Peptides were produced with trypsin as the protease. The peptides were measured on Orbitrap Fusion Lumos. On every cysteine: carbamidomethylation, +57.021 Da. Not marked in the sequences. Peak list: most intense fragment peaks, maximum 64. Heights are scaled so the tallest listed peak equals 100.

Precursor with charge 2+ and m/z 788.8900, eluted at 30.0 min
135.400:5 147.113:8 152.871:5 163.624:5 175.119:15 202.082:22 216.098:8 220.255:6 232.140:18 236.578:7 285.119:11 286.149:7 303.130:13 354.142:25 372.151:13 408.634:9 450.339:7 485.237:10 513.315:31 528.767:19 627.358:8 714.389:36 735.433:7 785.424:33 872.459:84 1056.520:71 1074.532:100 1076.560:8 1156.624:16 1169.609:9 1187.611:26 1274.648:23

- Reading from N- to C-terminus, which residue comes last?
  R, arginine.

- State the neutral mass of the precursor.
  By the relation M = (m/z − 1.00728) × 2, M is 1575.765 Da.

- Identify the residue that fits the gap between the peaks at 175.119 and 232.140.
  A residue mass of 57.021, that of glycine (G), matches the observed gap of 57.021.

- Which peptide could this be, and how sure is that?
  SNTSLW(ox)SASNPALGR [probable, 90%]

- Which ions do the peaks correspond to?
  175.119 (y1), 202.082 (b2), 216.098 (int. NT), 232.140 (y2), 285.119 (b3-18), 303.130 (b3), 372.151 (b4-18), 485.237 (b5-18), 513.315 (y5), 528.767 (y10-18^2+), 627.358 (y6), 714.389 (y7), 785.424 (y8), 872.459 (y9), 1056.520 (y10-18), 1074.532 (y10), 1169.609 (y11-18), 1187.611 (y11), 1274.648 (y12)